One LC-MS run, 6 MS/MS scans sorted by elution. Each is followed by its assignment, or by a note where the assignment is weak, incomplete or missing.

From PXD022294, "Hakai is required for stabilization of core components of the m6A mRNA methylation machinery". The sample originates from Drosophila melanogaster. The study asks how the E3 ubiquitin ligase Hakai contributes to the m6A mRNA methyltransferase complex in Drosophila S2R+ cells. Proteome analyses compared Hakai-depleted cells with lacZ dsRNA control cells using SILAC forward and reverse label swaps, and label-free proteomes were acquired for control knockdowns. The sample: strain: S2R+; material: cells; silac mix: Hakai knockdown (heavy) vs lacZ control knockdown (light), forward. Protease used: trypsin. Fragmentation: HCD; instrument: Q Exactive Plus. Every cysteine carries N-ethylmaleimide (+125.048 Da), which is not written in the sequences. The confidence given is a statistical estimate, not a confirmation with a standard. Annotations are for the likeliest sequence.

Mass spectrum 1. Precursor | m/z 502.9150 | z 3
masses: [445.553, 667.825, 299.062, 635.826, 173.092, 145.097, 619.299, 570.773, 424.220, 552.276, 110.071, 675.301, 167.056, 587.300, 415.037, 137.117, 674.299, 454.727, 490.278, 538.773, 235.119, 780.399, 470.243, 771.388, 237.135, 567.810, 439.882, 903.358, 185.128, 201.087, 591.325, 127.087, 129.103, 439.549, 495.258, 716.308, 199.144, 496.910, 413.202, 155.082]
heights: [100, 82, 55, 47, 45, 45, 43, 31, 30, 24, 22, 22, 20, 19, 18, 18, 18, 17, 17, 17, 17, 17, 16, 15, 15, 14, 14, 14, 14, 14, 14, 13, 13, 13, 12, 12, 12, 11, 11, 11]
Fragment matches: y4 at 490.278, y5 +T at 591.325, y9++ at 570.773, y10++ +P at 619.299, y10+++ at 413.202, y11++ +P at 667.825, y11+++ at 445.553, b2 +AT at 173.092, y9-CH4SO++ at 538.773, y10-CH4SO++ at 587.300, y11-CH4SO++ at 635.826, b2-H2O at 155.082, a2 at 145.097, prec-H2O+++ at 496.910, imm H at 110.071
Candidate: ATPPHHM[Oxidation]QTFAPR
ID confidence: highly likely, 90%

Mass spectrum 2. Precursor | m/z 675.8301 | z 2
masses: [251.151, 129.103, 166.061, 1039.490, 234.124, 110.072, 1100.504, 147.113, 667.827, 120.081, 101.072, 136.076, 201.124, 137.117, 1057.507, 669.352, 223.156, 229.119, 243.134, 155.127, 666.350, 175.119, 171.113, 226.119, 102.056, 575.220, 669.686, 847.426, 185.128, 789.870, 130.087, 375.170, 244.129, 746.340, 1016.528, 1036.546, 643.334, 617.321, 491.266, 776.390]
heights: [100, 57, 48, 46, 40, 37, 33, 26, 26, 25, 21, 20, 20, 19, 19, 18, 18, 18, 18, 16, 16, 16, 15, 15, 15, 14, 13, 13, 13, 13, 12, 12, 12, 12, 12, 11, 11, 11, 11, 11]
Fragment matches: y1 +K at 147.113, y2 +C at 375.170, y5 +IEE at 746.340, y9++ at 617.321, b2 +DK at 244.129, y1-H2O at 129.103, y1-NH3 at 130.087, b2-H2O at 226.119, imm E at 102.056
Candidate: DKM[Oxidation]LVIEECK picked at isotope +2
ID confidence: more likely than not, 80%

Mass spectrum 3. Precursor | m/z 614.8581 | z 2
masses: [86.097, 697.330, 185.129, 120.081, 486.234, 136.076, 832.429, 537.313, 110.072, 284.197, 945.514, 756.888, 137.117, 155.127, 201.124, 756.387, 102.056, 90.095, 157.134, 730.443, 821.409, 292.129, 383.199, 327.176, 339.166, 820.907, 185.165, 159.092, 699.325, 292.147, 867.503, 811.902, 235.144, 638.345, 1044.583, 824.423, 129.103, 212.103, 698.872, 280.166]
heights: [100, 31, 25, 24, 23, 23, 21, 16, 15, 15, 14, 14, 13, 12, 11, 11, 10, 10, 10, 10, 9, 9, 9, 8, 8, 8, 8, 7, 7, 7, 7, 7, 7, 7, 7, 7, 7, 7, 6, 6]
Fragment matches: y1 +K[Label:13C(6)15N(2)] at 155.127, y7 at 832.429, y8 +L at 945.514, y9 +V at 1044.583, b2 +LA at 185.129, b3 +V at 284.197, y1-H2O at 137.117, a2 at 157.134, int LS at 201.124, imm L/I at 86.097, imm E at 102.056, imm F at 120.081
Candidate: LAVLSFEQVSK[Label:13C(6)15N(2)]
ID confidence: more likely than not, 70%

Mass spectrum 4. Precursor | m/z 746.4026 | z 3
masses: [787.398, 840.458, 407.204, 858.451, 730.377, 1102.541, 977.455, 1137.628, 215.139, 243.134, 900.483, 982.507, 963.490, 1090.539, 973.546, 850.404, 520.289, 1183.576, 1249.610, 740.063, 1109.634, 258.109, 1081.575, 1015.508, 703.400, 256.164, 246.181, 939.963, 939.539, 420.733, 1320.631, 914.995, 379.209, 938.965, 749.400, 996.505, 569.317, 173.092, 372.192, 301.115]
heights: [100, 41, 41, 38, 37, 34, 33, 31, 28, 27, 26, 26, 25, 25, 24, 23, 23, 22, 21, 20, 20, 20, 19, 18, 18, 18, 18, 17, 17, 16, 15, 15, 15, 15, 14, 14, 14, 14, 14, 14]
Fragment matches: no ion series assigned
Candidate: not identified

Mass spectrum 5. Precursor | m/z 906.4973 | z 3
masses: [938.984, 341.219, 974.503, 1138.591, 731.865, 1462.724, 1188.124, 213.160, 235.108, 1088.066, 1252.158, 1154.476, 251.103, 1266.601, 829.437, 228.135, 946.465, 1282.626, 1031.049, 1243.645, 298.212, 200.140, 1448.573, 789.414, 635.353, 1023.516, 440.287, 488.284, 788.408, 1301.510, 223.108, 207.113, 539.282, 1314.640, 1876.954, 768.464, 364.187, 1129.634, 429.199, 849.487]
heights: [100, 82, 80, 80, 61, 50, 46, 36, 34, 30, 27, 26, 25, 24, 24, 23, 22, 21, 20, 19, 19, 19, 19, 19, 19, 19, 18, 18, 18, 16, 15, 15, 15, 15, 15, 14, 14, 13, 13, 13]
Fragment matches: y5 at 488.284, y6 +F at 635.353, y8 +TL at 849.487, y17 at 1876.954, y17++ at 938.984, y18++ +A at 974.503, y19++ +I at 1031.049, y20++ +N at 1088.066, y21++ +T at 1138.591, y22++ +V at 1188.124, y23++ +Q at 1252.158, b2 +VI at 213.160, b3 +Q at 341.219, b4 +V at 440.287, b7 +TNI at 768.464, y23-NH3++ at 1243.645, int QV-CO at 200.140, int QV at 228.135
Candidate: VIQVTNIAPQATKDQMQTLFGNIGK picked at isotope +2
ID confidence: highly likely, 90%

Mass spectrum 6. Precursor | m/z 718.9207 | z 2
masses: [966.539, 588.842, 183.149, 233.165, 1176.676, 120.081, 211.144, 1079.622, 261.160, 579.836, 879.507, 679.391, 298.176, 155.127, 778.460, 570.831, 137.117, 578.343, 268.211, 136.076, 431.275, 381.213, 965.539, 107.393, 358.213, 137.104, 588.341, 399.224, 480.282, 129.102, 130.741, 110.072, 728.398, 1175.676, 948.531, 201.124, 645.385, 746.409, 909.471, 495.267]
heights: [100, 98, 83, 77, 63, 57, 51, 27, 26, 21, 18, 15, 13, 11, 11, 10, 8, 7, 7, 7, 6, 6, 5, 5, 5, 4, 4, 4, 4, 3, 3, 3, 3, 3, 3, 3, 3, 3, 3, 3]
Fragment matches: y1 +K[Label:13C(6)15N(2)] at 155.127, y2 +L at 268.211, y3 +Y at 431.275, y4 +F at 578.343, y5 +T at 679.391, y6 +V at 778.460, y7 +T at 879.507, y8 +S at 966.539, y9 +L at 1079.622, y10 +P at 1176.676, y10++ at 588.842, y11++ +L at 645.385, b2 +FL at 261.160, b3 +P at 358.213, y1-H2O at 137.117, y8-H2O at 948.531, y10-H2O++ at 579.836, a2 at 233.165, int LP-CO at 183.149, int LS at 201.124, int LP at 211.144, int PLS at 298.176, int PLST at 399.224, imm F at 120.081, imm Y at 136.076
Candidate: FLPLSTVTFYLK[Label:13C(6)15N(2)]
ID confidence: almost certain, 99%